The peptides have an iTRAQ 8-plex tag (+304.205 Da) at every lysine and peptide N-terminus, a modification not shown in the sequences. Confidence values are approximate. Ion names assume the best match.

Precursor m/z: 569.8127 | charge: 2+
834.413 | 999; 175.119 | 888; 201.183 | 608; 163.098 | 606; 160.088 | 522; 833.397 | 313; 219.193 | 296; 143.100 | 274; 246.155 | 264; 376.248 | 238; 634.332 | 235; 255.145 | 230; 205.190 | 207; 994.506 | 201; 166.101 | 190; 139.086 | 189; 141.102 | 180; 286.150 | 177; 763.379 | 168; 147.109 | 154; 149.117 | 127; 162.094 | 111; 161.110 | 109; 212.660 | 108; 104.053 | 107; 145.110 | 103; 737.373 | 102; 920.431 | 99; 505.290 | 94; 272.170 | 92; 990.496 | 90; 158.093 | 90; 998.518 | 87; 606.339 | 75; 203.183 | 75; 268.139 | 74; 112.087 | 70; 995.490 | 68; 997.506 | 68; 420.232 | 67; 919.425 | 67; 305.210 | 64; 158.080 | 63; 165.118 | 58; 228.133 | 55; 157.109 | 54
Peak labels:
mz,ion
104.053,M immonium
112.087,R-NH3 immonium
157.109,y1-H2O
158.093,y1-NH3
175.119,y1
286.150,y2-NH3
305.210,tag ion
376.248,b1
505.290,b2
606.339,b3
634.332,y5
737.373,b4
763.379,y6
Proposed peptide: AETMVQR
Chance of being right: 0.95
Modified residues: only the fixed ones
Formula: C40[13C]7H83N14[15N]O15S
Mass error: -0.9 ppm
Explained intensity: 26%
Bonds covered: 5 of 6
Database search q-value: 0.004
Protein match: Adenylate kinase isoenzyme 1 (AK1, A0A3Q1HW42)

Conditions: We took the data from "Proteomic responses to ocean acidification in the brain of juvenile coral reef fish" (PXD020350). Sample: Acanthochromis polyacanthus. Cleavage enzyme: trypsin. Data acquired on Q Exactive HF.